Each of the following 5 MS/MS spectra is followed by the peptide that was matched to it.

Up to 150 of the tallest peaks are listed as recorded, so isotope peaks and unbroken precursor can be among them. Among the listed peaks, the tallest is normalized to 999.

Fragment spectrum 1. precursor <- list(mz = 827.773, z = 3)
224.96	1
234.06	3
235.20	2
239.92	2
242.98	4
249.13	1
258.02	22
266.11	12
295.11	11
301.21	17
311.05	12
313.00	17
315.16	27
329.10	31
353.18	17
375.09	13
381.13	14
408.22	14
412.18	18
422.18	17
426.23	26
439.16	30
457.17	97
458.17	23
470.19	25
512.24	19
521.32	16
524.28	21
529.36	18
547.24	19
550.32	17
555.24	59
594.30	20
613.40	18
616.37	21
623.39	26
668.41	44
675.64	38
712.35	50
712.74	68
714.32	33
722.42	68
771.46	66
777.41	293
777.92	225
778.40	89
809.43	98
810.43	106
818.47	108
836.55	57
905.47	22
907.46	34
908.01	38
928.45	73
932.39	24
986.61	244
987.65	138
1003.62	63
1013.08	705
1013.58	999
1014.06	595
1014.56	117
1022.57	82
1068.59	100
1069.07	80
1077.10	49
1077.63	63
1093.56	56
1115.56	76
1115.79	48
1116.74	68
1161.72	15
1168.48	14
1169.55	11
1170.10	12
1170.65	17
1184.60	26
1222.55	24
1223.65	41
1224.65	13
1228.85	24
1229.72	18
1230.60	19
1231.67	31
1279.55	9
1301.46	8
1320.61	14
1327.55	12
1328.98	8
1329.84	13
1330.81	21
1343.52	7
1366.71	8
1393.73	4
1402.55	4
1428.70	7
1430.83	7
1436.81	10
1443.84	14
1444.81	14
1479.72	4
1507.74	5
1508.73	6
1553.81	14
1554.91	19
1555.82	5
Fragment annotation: 623.39: y5, 722.42: y6 +V, 836.55: y8 +GG, 1022.57: y9 +W, 1093.56: y10 +A, 777.41: y14²⁺, 907.46: y16²⁺ +FI, 1013.08: y18²⁺ +PN, 1077.10: y19²⁺ +Q, 329.10: b4, 457.17: b5 +Q, 668.41: b7 +PN, 928.45: b9 +FI, 818.47: y8-H2O, 439.16: b5-H2O, 458.17: b5+i
Best candidate: AAGEQPNFIPLLHAWGGVTLAYR
How sure: 0.99
Chemical formula: C116H173N31O30
Share of listed intensity explained: 29%
Backbone bonds with an ion: 9 of 22

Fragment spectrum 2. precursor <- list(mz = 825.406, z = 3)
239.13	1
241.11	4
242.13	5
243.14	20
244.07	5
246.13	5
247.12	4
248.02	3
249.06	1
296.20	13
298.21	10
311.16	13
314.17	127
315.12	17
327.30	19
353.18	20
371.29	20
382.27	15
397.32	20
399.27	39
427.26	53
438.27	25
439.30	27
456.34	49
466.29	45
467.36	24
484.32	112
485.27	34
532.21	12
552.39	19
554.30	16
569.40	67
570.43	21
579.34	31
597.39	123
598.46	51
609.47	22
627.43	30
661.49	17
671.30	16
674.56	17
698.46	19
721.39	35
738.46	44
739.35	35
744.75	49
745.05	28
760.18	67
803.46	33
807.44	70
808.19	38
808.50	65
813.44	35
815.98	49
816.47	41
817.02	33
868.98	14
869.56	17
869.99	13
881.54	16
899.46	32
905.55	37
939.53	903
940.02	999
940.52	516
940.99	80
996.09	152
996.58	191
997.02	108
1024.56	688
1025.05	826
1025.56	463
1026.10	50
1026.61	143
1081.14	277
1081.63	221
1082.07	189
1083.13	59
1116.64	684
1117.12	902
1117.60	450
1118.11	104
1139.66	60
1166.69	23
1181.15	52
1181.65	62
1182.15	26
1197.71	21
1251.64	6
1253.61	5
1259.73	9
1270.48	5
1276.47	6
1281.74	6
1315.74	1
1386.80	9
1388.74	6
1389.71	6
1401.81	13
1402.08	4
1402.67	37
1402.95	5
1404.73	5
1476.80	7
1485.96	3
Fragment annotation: 609.47: y5, 738.46: y6 +E, 939.53: y15²⁺, 996.09: y16²⁺ +L, 1024.56: y17²⁺ +G, 1081.14: y18²⁺ +L, 1116.64: y19²⁺ +A, 1181.15: y20²⁺ +E, 243.14: b2 +IE, 314.17: b3 +A, 427.26: b4 +L, 484.32: b5 +G, 597.39: b6 +L, 1081.63: b10, 466.29: b5-H2O, 579.34: b6-H2O, 803.46: b14-H2O²⁺, 399.27: a4, 456.34: a5, 569.40: a6, 485.27: b5+i, 598.46: b6+i
Best candidate: IEALGLPEEEEERQIEEAFSR
How sure: 0.90
Chemical formula: C106H168N28O40
Share of listed intensity explained: 37%
Backbone bonds with an ion: 9 of 20

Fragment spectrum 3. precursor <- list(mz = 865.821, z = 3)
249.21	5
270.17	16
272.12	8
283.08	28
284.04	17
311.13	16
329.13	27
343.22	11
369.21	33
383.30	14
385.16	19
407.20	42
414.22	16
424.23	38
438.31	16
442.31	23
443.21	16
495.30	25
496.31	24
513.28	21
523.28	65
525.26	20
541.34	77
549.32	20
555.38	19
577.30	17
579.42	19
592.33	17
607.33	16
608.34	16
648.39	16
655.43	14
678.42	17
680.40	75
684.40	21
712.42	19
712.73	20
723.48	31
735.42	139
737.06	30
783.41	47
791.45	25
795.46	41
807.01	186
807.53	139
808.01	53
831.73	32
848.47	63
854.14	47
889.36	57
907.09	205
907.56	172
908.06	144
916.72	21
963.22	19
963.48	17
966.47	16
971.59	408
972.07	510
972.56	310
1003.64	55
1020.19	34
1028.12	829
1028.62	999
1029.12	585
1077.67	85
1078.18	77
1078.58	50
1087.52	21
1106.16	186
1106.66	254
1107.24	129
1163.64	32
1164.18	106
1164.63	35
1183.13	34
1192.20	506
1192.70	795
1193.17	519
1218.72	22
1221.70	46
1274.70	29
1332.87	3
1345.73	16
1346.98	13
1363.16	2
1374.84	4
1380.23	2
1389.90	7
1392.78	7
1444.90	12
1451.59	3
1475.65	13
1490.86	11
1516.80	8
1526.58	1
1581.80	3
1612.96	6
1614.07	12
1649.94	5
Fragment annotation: 407.20: y3 +PYK, 495.30: y8²⁺, 807.01: y14²⁺, 907.09: y16²⁺ +SL, 1028.12: y18²⁺ +LE, 1077.67: y19²⁺ +V, 1106.16: y20²⁺ +G, 1163.64: y21²⁺ +D, 1192.20: y22²⁺ +G, 442.31: b5, 541.34: b6 +V, 783.41: b8 +LE, 1183.13: y22-H2O²⁺, 424.23: b5-H2O, 523.28: b6-H2O, 513.28: a6, 971.59: y17²⁺ or y8-H2O
Best candidate: LVGDGVLESLPAVEQVMPILKPYK
How sure: 0.99
Chemical formula: C120H199N27O34S
Share of listed intensity explained: 31%
Backbone bonds with an ion: 9 of 23

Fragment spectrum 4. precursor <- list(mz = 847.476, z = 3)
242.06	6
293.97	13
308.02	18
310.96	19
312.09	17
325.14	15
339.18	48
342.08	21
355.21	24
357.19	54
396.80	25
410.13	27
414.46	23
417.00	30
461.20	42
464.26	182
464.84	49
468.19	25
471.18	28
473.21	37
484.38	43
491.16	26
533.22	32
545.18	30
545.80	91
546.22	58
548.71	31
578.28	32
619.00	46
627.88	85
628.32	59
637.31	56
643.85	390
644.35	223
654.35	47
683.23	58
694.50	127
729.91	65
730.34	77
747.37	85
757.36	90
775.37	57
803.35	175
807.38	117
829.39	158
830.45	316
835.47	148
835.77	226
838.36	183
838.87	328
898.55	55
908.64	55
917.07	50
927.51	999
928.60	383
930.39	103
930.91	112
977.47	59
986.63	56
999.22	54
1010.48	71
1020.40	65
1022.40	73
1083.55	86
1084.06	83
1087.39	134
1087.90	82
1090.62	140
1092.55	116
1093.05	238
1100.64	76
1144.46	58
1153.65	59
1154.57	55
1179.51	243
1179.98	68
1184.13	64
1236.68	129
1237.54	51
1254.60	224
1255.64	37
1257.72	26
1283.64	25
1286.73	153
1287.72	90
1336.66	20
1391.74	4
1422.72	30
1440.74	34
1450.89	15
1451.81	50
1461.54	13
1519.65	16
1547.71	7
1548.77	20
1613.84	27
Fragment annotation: 473.21: y4, 830.45: y7 +PFL, 927.51: y8 +P, 464.26: y8²⁺, 1090.62: y9 +Y, 545.80: y9²⁺, 1286.73: y11 +PV, 643.85: y11²⁺, 694.50: y12²⁺ +T, 1093.05: y20²⁺, 357.19: b4, 1153.65: b12, 1254.60: b13 +T, 627.88: b13²⁺, 1613.84: b16 +PVY, 807.38: b16²⁺, 898.55: y16-H2O²⁺, 1083.55: y20-H2O²⁺, 339.18: b4-H2O, 1236.68: b13-H2O, 928.60: y8+i, 1237.54: b13-H2O+i, 1255.64: b13+i, 1287.72: y11+i
Best candidate: ALTAPGDTVLTLTPVYPPFLQAVR
How sure: 0.90
Chemical formula: C119H190N28O33
Share of listed intensity explained: 47%
Backbone bonds with an ion: 7 of 23

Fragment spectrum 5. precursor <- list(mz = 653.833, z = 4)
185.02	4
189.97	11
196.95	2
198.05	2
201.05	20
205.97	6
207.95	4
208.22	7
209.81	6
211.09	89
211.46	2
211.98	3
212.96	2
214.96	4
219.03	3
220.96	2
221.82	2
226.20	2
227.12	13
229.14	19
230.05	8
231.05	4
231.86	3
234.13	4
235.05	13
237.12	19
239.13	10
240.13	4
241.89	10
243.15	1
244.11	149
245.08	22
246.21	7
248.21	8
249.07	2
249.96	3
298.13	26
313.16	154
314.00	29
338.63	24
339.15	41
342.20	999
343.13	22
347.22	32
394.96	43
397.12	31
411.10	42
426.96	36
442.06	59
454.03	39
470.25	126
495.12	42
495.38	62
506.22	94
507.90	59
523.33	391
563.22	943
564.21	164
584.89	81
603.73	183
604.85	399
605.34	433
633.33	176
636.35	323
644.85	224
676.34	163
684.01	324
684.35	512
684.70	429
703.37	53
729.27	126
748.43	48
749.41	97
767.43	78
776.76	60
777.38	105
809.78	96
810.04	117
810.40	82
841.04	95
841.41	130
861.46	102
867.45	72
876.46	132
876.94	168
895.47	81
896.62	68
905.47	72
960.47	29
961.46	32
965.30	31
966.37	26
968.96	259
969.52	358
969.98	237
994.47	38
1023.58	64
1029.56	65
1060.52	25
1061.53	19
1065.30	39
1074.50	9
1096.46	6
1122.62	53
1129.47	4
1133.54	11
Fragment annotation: 506.22: y4, 563.22: y5 +G, 676.34: y6 +I, 338.63: y6²⁺, 861.46: y8 +GQ, 809.78: y15²⁺, 1122.62: y20²⁺, 605.34: b10²⁺, 841.41: b14²⁺, 876.94: b15²⁺ +A, 584.89: b15³⁺, 603.73: b16³⁺ +G, 968.96: b17²⁺ +Q, 684.35: b18³⁺ +I, 749.41: b6-H2O, 564.21: y5+i
Best candidate: RVLIREDLNVPMDEAGQIGDDTR
How sure: 0.99
Chemical formula: C108H182N34O39S
Share of listed intensity explained: 34%
Backbone bonds with an ion: 9 of 22

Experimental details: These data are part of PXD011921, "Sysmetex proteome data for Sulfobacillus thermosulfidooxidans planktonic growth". Conditions of this sample: organism: Sulfobacillus thermosulfidooxidans; strain: DSM 9293; genome: GCF_900176145.1; material: planktonic cells. Digested with trypsin. Acquired on LTQ Orbitrap Elite. Fragment m/z values are accurate only to about 0.5.